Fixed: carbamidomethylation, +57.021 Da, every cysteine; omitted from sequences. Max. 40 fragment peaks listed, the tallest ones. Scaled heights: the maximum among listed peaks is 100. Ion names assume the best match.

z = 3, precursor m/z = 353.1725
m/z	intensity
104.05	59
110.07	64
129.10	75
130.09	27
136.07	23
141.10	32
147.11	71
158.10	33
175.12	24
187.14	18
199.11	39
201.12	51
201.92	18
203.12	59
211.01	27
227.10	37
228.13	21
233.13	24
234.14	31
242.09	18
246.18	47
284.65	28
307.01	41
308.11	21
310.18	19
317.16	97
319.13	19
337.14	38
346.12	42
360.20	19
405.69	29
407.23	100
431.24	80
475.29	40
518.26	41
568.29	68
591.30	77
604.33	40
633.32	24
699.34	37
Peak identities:
431.24,y4
568.29,y5
110.07,imm. H
104.05,imm. M
203.12,a2
699.34,y6
405.69,y7-NH3²⁺
284.65,y5²⁺
175.12,y1
360.20,y3
Leading candidate: MVQMHANAR - high, 99%
Modifications: none; Monoisotopic mass: 1056.4957 Da; Bond coverage: 5 of 8; Residues the ladder does not order: M1-Q3, N7-A8

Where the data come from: Proteolysis: trypsin. The data come from Q Exactive HF-X.